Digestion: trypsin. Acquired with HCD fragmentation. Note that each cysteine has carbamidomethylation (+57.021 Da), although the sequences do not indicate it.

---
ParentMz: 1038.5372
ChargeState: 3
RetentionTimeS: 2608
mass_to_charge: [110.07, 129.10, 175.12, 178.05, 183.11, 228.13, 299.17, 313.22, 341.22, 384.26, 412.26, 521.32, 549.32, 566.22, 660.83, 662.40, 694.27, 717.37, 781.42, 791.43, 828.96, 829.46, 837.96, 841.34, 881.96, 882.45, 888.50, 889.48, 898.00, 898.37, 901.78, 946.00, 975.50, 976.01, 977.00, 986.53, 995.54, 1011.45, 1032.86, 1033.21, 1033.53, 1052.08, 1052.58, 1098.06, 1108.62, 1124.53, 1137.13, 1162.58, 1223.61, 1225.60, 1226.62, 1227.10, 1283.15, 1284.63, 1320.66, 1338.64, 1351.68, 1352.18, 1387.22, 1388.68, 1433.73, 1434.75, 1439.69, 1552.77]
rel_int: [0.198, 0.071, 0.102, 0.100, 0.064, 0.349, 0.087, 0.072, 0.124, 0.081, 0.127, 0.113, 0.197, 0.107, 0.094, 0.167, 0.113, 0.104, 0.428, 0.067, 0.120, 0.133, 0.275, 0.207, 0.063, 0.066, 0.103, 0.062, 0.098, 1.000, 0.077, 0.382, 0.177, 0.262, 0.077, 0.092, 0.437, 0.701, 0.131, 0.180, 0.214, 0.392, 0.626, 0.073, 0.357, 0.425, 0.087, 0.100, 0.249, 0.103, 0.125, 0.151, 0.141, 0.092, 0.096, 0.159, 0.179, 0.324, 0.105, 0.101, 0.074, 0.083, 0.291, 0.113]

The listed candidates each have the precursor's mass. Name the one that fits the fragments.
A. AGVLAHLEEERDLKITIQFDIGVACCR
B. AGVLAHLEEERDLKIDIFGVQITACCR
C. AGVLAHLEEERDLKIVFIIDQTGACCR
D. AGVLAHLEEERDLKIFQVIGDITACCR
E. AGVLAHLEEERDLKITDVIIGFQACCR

E: AGVLAHLEEERDLKITDVIIGFQACCR.

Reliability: 99%
Fragment ions: imm H (110.07), y1 (175.12), b3 (228.13), a4 (313.22), b4 (341.22), a5 (384.26), b5 (412.26), a6 (521.32), b6 (549.32), y4 (566.22), b12^2+ (660.83), b7 (662.40), y5 (694.27), b13^2+ (717.37), b14^2+ (781.42), b8 (791.43), b15-H2O^2+ (828.96), b15-NH3^2+ (829.46), b15^2+ (837.96), y6 (841.34), b16^2+ (888.50), y7 (898.37), b17^2+ (946.00), b18-H2O^2+ (986.53), b18^2+ (995.54), y8 (1011.45), parent-NH3^3+ (1032.86), b19^2+ (1052.08), b19^2+ M+1 (1052.58), b20^2+ (1108.62), y9 (1124.53), b21^2+ (1137.13), y10 (1223.61), y20^2+ (1226.62), y21^2+ (1283.15), b12 (1320.66), y11 (1338.64), y22^2+ (1351.68), y22^2+ M+1 (1352.18), y23^2+ (1387.22), b13 (1433.73), y24-H2O^2+ (1434.75), y12 (1439.69), y13 (1552.77)